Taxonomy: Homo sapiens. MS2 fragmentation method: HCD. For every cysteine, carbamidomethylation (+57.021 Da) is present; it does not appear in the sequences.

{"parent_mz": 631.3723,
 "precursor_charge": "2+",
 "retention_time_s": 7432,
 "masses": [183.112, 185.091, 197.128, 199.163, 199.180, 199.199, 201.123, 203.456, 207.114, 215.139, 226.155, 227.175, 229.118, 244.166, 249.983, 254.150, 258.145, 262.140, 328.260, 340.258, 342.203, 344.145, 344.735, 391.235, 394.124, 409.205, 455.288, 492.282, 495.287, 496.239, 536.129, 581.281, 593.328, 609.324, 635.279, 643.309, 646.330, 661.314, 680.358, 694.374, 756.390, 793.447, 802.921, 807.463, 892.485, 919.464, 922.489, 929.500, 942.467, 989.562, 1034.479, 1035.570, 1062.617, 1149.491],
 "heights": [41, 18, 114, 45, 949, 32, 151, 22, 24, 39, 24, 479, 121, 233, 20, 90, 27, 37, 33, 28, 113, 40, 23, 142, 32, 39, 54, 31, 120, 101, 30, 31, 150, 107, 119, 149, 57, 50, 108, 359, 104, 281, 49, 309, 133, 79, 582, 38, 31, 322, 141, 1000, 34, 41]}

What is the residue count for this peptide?
It contains 11 residues.

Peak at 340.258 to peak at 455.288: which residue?
Subtraction gives 115.030, which matches the residue mass of aspartate (D) (115.027).

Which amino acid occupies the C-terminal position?
K = lysine.

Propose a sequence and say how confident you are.
LIIDITTTFPK
Estimated probability: 0.99
Could also be: none close

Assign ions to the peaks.
y9 1035.570, a2 199.180, y8 922.489, b2 227.175, y6 694.374, y7 807.463, y2 244.166, int. ID-CO 201.123, y5 593.328, y3 391.235, int. ID 229.118, int. IT-H2O 197.128, int. IID 342.203, b4 455.288, int. IT 215.139, y4 492.282, b3 340.258, y2-H2O 226.155

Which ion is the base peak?
The ion y9 accounts for m/z 1035.570: the last 9 residues (IDITTTFPK), charge 1+.

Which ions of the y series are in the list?
y2, y3, y4, y5, y6, y7, y8 and y9.

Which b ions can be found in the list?
b2, b3 and b4.

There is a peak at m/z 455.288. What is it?
m/z 455.288 represents b4, namely the first 4 residues (LIID), charge 1+.